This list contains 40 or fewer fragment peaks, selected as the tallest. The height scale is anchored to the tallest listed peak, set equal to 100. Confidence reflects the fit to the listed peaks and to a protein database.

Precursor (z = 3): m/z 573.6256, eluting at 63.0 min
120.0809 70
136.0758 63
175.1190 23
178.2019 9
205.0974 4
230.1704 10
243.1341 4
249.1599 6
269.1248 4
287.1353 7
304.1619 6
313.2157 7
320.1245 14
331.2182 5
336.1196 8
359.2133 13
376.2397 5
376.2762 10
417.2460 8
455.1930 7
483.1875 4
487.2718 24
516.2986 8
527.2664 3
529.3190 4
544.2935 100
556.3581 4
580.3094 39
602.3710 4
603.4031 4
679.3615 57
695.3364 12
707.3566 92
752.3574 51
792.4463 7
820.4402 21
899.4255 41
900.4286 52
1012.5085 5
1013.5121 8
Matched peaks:
  175.1190 y(1) +R
  304.1619 y(2) +E
  417.2460 y(3) +I
  580.3094 y(4) +Y
  695.3364 y(5) +D
  752.3574 y(6) +G
  899.4255 y(7) +F
  1012.5085 y(8) +I
  359.2133 b(1) +(tmt)-E
  487.2718 b(2) +Q
  544.2935 b(3) +G
  707.3566 b(4) +Y
  820.4402 b(5) +I
  287.1353 y(2)-NH3
  527.2664 b(3)-NH3
  331.2182 a(1)
  516.2986 a(3)
  679.3615 a(4)
  792.4463 a(5)
  205.0974 int FG
  243.1341 int IE
  320.1245 int FGD
  336.1196 int GDY
  483.1875 int FGDY
  120.0809 immonium F
  136.0758 immonium Y
  230.1704 tag ion
First choice: (tmt)-EQGYIFGDYIER (confidence 99%)
Elemental formula: C76[13C]4H116N17[15N]O24 | Calculated mass: 1717.8514 Da | Error: +2.1 ppm | Share of listed intensity explained: 85% | Bond coverage: 11 of 11 | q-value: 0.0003 | Protein match: Inter-alpha-trypsin inhibitor heavy chain H3 (Itih3, Q61704) | Precursor neutral mass: 1717.855 Da

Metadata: Derived from Mus musculus. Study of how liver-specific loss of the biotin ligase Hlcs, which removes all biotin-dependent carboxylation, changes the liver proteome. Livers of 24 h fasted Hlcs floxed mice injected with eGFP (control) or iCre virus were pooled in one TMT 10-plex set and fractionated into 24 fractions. Conditions of this sample: run type: fraction series; material: liver; genotype: Hlcs floxed; time: 24 h fasted; tmt mix: eGFP-injected control and iCre-injected Hlcs liver knockout; fraction: 17. Digestion was done with trypsin. Run on Orbitrap Fusion Lumos, fragmented with HCD.